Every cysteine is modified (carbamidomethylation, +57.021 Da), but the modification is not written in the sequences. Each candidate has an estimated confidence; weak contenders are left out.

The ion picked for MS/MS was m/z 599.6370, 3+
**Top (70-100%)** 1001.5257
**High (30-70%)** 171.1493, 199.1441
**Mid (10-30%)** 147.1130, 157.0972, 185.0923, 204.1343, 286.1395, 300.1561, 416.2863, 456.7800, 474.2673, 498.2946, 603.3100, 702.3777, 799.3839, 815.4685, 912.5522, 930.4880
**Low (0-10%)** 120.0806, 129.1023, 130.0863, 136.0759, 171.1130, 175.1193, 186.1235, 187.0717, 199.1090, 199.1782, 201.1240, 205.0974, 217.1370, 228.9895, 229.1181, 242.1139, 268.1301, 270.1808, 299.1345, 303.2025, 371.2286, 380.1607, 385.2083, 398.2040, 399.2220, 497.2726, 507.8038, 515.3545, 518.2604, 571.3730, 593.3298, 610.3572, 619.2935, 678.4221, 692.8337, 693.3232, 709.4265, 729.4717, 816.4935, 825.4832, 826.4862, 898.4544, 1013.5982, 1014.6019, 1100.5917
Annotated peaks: 175.12: y1 +R; 799.38: y7; 898.45: y8 +V; 518.26: y9++ +H; 619.29: y11++ +AM; 692.83: y12++ +F; 187.07: b2 +AD; 300.16: b3 +L; 120.08: Imm-F
Sequence: ADLLFAMHVGHGEFPR (85%)
Formula: C82H121N23O21S | Calculated monoisotopic mass: 1795.8828 Da | Bond coverage: 8 of 15 | Order not fixed by the main ion series: A1-D2, A6-M7, G10-P15

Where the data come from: Proteins were digested with trypsin. Precursors were fragmented using HCD; instrument: Orbitrap Exploris 480.